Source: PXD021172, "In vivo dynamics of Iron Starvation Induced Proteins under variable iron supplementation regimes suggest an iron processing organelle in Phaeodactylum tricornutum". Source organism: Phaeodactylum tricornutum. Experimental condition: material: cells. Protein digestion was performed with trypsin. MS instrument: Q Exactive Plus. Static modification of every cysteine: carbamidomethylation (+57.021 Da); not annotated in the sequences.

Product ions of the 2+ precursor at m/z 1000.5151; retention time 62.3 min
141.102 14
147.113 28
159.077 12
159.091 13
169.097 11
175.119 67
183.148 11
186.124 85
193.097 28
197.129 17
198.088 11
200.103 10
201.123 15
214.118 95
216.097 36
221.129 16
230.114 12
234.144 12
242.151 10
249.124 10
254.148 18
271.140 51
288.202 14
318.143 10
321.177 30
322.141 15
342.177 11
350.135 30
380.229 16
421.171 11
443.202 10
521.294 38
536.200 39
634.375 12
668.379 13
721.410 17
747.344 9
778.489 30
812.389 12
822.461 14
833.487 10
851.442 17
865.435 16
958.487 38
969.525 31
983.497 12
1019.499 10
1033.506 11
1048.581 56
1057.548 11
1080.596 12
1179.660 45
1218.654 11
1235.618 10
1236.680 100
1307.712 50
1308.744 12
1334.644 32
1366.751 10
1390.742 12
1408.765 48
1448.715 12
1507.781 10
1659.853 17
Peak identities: 147.113 is y1 +K, 234.144 is y2 +S, 321.177 is y3 +S, 521.294 is y5 +TV, 634.375 is y6 +L, 721.410 is y7 +S, 822.461 is y8 +T, 969.525 is y9 +F, 1179.660 is y11 +PL, 1236.680 is y12 +G, 1307.712 is y13 +A, 1408.765 is y14 +T, 214.118 is b2 +NV, 271.140 is b3 +G, 342.177 is b4 +A, 1390.742 is y14-H2O, 186.124 is a2, 159.077 is internal-AS, 198.088 is internal-GAS-H2O, 201.123 is internal-SL, 216.097 is internal-GAS, 221.129 is internal-FT-CO, 230.114 is internal-TAG, 249.124 is internal-FT, 322.141 is internal-ASY
Putative IDs:
1. NVGASYTAGPLFTSLTVSSK [90%]
Formula: C89H142N22O30
Monoisotopic mass: 1999.0262 Da
Backbone bonds with an ion: 15 of 19
Protein match: Uncharacterized protein (PHATRDRAFT_50236, B7GDE6)
Precursor neutral mass: 1999.016 Da
Termini: one end was not made by the enzyme